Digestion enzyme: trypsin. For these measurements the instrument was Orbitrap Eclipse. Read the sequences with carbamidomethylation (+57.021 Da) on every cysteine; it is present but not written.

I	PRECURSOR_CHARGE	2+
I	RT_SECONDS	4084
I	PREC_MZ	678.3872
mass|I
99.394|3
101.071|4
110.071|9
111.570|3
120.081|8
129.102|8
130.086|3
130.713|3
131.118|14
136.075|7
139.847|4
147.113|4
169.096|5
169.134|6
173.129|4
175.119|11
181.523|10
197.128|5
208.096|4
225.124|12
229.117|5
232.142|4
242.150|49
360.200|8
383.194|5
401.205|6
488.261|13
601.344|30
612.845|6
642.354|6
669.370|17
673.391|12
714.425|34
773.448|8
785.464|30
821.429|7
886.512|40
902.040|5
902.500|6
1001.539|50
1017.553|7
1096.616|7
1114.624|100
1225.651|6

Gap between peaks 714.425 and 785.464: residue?
The gap comes to 71.039. The residue that fits is alanine (A), residue mass 71.037.

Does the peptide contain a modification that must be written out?
No, there is none to report.

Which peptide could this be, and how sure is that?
{"LQLDTAIIQQGR": "secure, 99%"}

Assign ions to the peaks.
1114.624: y10, 1001.539: y9, 242.150: b2, 886.512: y8, 714.425: y6, 785.464: y7, 601.344: y5, 488.261: y4, 225.124: b2-NH3, 175.119: y1, 360.200: y3, 1096.616: y10-H2O, 612.845: y11-H2O++, 1225.651: y11-NH3, 401.205: internal-LDTA, 642.354: b6, 229.117: internal-LD, 232.142: y2, 101.071: Q immonium